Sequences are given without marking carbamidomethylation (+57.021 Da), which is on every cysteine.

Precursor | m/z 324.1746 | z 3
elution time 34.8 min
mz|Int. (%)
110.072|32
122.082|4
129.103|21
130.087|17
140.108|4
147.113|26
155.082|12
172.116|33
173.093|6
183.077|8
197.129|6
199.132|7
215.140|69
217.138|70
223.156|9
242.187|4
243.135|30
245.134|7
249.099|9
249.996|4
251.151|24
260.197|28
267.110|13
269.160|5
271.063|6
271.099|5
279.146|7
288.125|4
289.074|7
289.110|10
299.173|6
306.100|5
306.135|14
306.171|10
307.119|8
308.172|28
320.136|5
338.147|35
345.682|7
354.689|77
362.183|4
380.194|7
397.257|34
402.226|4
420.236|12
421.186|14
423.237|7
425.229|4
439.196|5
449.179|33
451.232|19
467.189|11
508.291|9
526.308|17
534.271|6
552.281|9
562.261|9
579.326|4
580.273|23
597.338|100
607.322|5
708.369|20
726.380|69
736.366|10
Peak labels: {"147.113": "y1 +K", "260.197": "y2 +L", "397.257": "y3 +H", "199.132": "y3++", "597.338": "y5 +AE", "299.173": "y5++", "726.380": "y6 +E", "420.236": "y7++ +L", "245.134": "b2 +ML", "129.103": "y1-H2O", "130.087": "y1-NH3", "242.187": "y2-H2O", "508.291": "y4-H2O", "579.326": "y5-H2O", "708.369": "y6-H2O", "354.689": "y6-H2O++", "217.138": "a2", "215.140": "internal LE-CO", "223.156": "internal HL-CO", "243.135": "internal LE", "249.099": "internal EH-H2O", "251.151": "internal HL", "267.110": "internal EH", "320.136": "internal AEH-H2O", "338.147": "internal AEH", "362.183": "internal EHL-H2O", "380.194": "internal EHL", "451.232": "internal AEHL", "467.189": "internal EAEH", "110.072": "immonium H"}
Best match: MLEAEHLK
Posterior probability: 99%
Modified residues: none | Formula: C42H71N11O13S | Monoisotopic mass: 969.4954 Da | Error: +6.8 ppm | Share of listed intensity explained: 70% | Protein: Leucine-rich repeat-containing protein 40 (LRRC40, Q9H9A6) | Position in protein: 279-286 | Species: Homo sapiens | Order not fixed by the main ion series: A4-E5

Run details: The sample material stems from Homo sapiens. Note that fragmentation was by HCD.